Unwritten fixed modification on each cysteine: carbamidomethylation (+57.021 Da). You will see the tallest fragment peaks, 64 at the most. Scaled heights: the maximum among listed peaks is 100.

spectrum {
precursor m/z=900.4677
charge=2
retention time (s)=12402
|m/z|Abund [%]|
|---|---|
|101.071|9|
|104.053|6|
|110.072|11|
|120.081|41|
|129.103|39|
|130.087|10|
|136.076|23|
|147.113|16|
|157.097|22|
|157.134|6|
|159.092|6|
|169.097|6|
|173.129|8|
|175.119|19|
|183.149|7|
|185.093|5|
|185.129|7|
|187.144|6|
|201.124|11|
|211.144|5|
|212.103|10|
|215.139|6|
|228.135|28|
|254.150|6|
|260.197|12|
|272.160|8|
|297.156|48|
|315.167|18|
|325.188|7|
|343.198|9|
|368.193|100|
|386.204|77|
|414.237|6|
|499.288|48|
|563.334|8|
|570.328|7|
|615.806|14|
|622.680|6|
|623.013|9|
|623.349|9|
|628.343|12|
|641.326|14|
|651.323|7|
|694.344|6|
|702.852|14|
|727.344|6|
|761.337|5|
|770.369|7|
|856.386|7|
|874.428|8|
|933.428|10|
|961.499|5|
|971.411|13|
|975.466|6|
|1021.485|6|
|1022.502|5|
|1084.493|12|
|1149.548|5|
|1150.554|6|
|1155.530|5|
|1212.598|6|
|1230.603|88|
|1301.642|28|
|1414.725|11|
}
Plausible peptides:
#1 (+43.01)-LASALAPSIYEHEDIK (0.99)
Formula: C80H126N20O27 | Mass error: +6.0 ppm | Matched intensity: 72% | Backbone bonds with an ion: 11 of 15 | Organism: Homo sapiens | Observed mass: 1798.921 Da
Ions assigned:
- imm H, 110.072
- a1, 129.103
- y1-NH3, 130.087
- imm Y, 136.076
- y1, 147.113
- b1, 157.097
- int(AL-CO), 157.134
- int(AP), 169.097
- int(SI-CO), 173.129
- int(PS), 185.093
- int(AL), 185.129
- int(SI), 201.124
- b2, 228.135
- int(SAL-H2O), 254.150
- y2, 260.197
- int(SAL), 272.160
- b3-H2O, 297.156
- b3, 315.167
- int(ASAL), 343.198
- b4-H2O, 368.193
- b4, 386.204
- b5, 499.288
- b6, 570.328
- y10(2+), 615.806
- y5, 641.326
- y11(2+), 651.323
- int(PSIYEH), 727.344
- y6, 770.369
- y7, 933.428
- y10-H2O, 1212.598
- y10, 1230.603
- y11, 1301.642
- y12, 1414.725

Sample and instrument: Taxon: Homo sapiens. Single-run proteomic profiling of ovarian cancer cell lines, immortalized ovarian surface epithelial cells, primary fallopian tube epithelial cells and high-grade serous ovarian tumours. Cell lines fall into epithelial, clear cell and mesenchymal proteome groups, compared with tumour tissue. Recorded for this sample: material: cell line; strain: SNU119. Proteins were subjected to digestion with trypsin. Fragmentation | HCD.